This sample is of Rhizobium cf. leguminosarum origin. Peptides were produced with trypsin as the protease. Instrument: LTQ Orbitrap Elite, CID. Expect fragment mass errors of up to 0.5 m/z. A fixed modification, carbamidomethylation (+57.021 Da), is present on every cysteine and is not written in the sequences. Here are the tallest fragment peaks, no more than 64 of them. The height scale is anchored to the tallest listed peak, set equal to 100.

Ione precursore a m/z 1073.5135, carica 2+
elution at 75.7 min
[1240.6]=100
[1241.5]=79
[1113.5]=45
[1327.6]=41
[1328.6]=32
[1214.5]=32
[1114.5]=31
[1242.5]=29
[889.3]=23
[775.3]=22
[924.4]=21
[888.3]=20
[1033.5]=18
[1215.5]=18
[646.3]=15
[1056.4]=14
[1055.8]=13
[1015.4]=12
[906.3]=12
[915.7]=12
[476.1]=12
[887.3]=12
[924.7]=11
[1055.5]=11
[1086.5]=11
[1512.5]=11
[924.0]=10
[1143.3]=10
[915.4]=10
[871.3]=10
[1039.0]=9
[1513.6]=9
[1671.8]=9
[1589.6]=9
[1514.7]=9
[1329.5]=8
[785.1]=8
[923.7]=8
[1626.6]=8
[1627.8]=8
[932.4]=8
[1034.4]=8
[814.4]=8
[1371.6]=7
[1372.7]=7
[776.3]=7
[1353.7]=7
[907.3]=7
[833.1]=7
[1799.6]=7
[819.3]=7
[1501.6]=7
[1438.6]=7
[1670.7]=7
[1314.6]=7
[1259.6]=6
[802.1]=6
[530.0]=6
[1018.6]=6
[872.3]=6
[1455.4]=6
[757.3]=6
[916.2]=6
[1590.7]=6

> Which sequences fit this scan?
1. LWGYNGQSPGPTIEAVEGDR (99%)

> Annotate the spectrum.
476.1 is y(4) | 646.3 is y(6) | 775.3 is y(7) | 1086.5 is y(10) | 1240.6 is y(12) | 1327.6 is y(13) | 1512.5 is y(15) | 1626.6 is y(16) | 814.4 is y(16)^2+ | 924.4 is y(18)^2+ | 819.3 is b(7) | 906.3 is b(8) | 1371.6 is b(13) | 1670.7 is b(16) | 757.3 is y(7)-H2O | 871.3 is y(8)-NH3 | 1438.6 is y(14)-NH3 | 889.3 is b(8)-NH3 | 1353.7 is b(13)-H2O | 888.3 is b(8)-H2O or y(8) | 776.3 is y(7) isotope | 872.3 is y(8)-NH3 isotope | 907.3 is b(8) isotope | 1241.5 is y(12) isotope | 1328.6 is y(13) isotope | 1372.7 is b(13) isotope | 1513.6 is y(15) isotope | 1627.8 is y(16) isotope

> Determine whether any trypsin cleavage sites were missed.
Count: 0.

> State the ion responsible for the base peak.
Assignment for m/z 1240.6: y(12), i.e. the last 12 residues (PGPTIEAVEGDR), charge 1+.

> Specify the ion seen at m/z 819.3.
Ion: b(7). m/z: 819.3. Corresponds to the first 7 residues (LWGYNGQ), charge 1+.

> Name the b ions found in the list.
b7, b8, b13 and b16.